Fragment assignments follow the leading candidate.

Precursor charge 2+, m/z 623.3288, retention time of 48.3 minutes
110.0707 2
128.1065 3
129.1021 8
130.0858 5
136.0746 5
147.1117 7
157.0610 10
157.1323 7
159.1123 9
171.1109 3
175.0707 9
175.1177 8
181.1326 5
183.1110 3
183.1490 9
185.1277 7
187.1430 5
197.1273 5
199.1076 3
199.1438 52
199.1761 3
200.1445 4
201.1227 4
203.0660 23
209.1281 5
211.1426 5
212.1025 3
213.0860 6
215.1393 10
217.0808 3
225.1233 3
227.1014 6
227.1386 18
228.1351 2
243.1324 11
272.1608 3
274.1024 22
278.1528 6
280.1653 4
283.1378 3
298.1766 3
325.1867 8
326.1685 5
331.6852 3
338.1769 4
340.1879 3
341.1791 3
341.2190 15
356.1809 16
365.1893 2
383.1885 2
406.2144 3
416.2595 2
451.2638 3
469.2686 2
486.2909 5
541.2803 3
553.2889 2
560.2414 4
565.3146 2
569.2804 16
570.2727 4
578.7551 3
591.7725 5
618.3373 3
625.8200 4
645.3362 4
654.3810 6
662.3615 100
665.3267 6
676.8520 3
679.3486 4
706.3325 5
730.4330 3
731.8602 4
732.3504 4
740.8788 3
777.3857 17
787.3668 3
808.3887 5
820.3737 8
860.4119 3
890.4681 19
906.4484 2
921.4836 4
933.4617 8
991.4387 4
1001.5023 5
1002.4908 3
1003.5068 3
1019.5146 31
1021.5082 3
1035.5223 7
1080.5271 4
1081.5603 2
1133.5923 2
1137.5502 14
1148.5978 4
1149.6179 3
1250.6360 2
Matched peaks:
ion	m/z
y1+	175.1177
y2+	338.1769
y3+	451.2638
y4+	565.3146
y5+	662.3615
y5++	331.6852
y6+	777.3857
y7+	890.4681
y8+	1019.5146
b2+	227.1386
b3+	356.1809
b4+	469.2686
y5-NH3+	645.3362
y8-H2O+	1001.5023
y8-NH3+	1002.4908
b2-H2O+	209.1281
a2+	199.1438
int. PN	212.1025
int. DP	213.0860
int. LE-CO	215.1393
int. LE-H2O	225.1233
int. NL	228.1351
int. LE	243.1324
int. PNL	325.1867
int. LDP	326.1685
Y immonium	136.0746
Best match: [Acetyl]-ALELDPNLYR [80%]
Precursor neutral mass: 1244.643 Da

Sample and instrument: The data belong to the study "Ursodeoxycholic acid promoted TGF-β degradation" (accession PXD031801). The sample originates from Mus musculus. The sample was digested using trypsin. Which instrument and fragmentation? Orbitrap Fusion Lumos and HCD.